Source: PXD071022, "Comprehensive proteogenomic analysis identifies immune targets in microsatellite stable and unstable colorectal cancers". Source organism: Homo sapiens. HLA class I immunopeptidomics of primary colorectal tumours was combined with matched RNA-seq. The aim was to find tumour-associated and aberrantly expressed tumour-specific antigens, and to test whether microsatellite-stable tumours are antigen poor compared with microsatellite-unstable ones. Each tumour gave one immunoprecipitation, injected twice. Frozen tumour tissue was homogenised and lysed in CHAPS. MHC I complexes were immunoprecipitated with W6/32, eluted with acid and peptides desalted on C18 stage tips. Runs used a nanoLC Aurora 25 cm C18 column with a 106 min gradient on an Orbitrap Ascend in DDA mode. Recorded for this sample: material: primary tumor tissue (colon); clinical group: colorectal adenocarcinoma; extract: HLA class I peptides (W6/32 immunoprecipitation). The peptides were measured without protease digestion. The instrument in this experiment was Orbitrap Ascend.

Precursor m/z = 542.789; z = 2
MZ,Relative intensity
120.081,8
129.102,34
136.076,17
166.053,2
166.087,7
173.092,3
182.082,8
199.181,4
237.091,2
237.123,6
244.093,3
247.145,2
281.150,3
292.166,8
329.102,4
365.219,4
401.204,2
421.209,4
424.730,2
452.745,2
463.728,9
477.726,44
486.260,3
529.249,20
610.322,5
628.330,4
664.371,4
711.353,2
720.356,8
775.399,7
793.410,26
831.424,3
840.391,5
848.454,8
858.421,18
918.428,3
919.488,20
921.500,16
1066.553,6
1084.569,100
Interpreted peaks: 120.081 [Imm-F] | 136.076 [Imm-Y] | 166.087 [y1+] | 237.123 [y2+] | 292.166 [b2+] | 365.219 [y3+] | 421.209 [b3+] | 424.730 [b7++] | 452.745 [y8-NH3++] | 664.371 [y6+] | 720.356 [b6+] | 775.399 [y7-H2O+] | 793.410 [y7+] | 831.424 [b7-NH3+] | 848.454 [b7+] | 919.488 [b8+] | 921.500 [y8+] | 1084.569 [prec+]
Call: YKEEGLKAF
Reliability: very strong, 99%
Elemental formula: C51H77N11O15
Matched intensity: 57%
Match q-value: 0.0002
Protein: Solute carrier family 25 member 3 (SLC25A3, Q00325)
Protein's organism: Homo sapiens
Measured neutral mass: 1083.563 Da
Stretches of unproven order: E4-L6